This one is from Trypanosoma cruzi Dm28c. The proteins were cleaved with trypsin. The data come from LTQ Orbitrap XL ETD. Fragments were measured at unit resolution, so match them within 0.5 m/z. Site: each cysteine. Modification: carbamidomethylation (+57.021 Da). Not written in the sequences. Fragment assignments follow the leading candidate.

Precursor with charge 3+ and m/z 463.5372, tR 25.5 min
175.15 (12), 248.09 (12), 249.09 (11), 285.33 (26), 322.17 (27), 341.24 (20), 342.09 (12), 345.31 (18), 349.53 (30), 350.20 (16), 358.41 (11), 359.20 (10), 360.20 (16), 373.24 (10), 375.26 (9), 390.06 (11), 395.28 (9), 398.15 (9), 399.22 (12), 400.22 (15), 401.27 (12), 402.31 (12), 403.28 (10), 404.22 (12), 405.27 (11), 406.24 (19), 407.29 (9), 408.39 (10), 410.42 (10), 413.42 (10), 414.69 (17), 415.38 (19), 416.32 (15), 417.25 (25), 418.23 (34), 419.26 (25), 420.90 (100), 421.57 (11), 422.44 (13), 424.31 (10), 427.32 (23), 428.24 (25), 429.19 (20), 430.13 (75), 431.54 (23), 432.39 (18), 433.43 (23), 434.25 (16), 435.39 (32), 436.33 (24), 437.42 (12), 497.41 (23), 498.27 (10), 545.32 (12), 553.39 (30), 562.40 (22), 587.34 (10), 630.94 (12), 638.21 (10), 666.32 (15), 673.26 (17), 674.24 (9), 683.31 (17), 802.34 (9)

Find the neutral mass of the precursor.
1387.590 Da, from (m/z − 1.00728) × 3.

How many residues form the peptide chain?
A total of 11 residues.

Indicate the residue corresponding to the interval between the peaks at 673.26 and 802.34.
It works out to 129.08, which fits glutamate (E) (residue mass 129.04).

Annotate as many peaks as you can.
y1 +R: 175.15
y2 +F: 322.17
y4 +QH: 587.34
y8++: 562.40
y9++ +H: 630.94
y9+++: 420.90
y10++ +A: 666.32
b4: 395.28
b6 +YD: 673.26
b7 +E: 802.34
y8-H2O++: 553.39
b3-H2O: 248.09
b6 iso1: 674.24

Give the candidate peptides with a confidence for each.
#1 GAHEYDEQHFR, 99%